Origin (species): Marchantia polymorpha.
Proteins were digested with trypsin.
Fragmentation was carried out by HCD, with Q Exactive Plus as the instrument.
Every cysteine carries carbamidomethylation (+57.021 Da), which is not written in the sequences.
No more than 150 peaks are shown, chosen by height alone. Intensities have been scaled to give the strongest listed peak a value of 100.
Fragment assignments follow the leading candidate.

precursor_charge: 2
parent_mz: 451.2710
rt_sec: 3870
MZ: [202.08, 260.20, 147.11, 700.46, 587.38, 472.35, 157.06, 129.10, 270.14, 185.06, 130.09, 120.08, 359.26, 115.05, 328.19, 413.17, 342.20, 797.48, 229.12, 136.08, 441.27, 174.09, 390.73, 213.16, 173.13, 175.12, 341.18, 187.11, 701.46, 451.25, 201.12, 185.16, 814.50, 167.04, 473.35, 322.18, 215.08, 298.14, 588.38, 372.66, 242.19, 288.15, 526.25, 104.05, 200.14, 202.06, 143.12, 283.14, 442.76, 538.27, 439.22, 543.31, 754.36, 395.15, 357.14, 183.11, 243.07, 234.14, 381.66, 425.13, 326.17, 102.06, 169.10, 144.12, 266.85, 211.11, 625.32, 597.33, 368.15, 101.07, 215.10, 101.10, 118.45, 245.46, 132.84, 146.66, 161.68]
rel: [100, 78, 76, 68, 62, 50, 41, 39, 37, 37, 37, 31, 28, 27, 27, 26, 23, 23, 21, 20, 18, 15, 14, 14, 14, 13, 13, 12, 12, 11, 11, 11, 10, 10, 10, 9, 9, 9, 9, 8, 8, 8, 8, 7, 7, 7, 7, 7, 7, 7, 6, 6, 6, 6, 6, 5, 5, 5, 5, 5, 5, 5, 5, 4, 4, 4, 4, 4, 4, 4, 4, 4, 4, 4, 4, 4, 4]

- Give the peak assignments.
  147.11 -> y1 +K, 260.20 -> y2 +L, 359.26 -> y3 +V, 472.35 -> y4 +L, 587.38 -> y5 +D, 700.46 -> y6 +L, 814.50 -> y7 +N, 202.08 -> b2 +SN, 129.10 -> y1-H2O, 130.09 -> y1-NH3, 242.19 -> y2-H2O, 797.48 -> y7-NH3, 185.06 -> b2-NH3, 298.14 -> b3-NH3, 413.17 -> b4-NH3, 526.25 -> b5-NH3, 625.32 -> b6-NH3, 174.09 -> a2, 442.76 -> parent-NH3^2+, 185.16 -> LV-CO internal, 201.12 -> LD-CO internal, 213.16 -> LV internal, 229.12 -> LD internal, 328.19 -> DLV internal, 342.20 -> LDL internal, 441.27 -> LDLV internal, 473.35 -> y4 isotope, 588.38 -> y5 isotope, 701.46 -> y6 isotope

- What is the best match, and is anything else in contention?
  1. SNLDLVLK | confident

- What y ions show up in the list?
  y1, y2, y3, y4, y5, y6 and y7.

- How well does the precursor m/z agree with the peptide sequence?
  Using the theoretical m/z of 451.2713, one obtains an error of -0.6 ppm.